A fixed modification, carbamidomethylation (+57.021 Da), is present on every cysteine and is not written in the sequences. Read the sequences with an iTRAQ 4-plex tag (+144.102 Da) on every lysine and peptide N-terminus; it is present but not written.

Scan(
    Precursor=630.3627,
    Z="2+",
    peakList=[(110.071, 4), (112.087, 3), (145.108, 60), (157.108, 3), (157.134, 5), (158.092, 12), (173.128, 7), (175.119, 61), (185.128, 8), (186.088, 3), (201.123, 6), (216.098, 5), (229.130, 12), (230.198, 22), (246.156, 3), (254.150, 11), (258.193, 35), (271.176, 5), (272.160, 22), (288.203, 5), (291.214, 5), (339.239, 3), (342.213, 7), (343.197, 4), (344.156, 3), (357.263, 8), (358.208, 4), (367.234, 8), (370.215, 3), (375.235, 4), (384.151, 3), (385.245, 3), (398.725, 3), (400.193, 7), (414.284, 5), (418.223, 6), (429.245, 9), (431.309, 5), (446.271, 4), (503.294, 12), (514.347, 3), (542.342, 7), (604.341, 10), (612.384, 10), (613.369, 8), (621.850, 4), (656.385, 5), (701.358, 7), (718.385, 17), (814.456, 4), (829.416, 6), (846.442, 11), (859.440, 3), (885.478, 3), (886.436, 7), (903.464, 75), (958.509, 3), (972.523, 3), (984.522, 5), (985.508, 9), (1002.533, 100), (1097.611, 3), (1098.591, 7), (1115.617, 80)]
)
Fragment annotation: {"175.119": "y(1) +R", "288.203": "y(2) +L", "375.235": "y(3) +S", "446.271": "y(4) +A", "503.294": "y(5) +G", "604.341": "y(6) +T", "718.385": "y(7) +N", "846.442": "y(8) +Q", "903.464": "y(9) +G", "1002.533": "y(10) +V", "258.193": "b(1) +I", "357.263": "b(2) +V", "414.284": "b(3) +G", "542.342": "b(4) +Q", "656.385": "b(5) +N", "814.456": "b(7) +TG", "972.523": "b(9) +AS", "157.108": "y(1)-H2O", "158.092": "y(1)-NH3", "271.176": "y(2)-NH3", "358.208": "y(3)-NH3", "429.245": "y(4)-NH3", "701.358": "y(7)-NH3", "829.416": "y(8)-NH3", "886.436": "y(9)-NH3", "984.522": "y(10)-H2O", "985.508": "y(10)-NH3", "230.198": "a(1)", "514.347": "a(4)", "621.850": "precursor-NH3 2+", "173.128": "internal SL-CO", "186.088": "internal GQ", "201.123": "internal SL", "216.098": "internal NT", "254.150": "internal ASL-H2O", "272.160": "internal ASL", "344.156": "internal QNT", "112.087": "R-NH3 immonium", "145.108": "tag ion"}
Peptide call: IVGQNTGASLR, very strong
Modifications: only the fixed ones
Chemical formula: C50[13C]3H94N17[15N]O17
Theoretical neutral mass: 1258.7115 Da
Error: -0.5 ppm
Order taken from the database: none

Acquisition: Biological source: Mus musculus. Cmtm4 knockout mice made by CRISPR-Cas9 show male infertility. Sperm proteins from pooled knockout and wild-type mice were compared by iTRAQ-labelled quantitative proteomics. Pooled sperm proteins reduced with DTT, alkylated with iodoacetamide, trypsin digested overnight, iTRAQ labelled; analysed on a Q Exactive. The digest was prepared with trypsin. Mass spectrometer used: Q Exactive.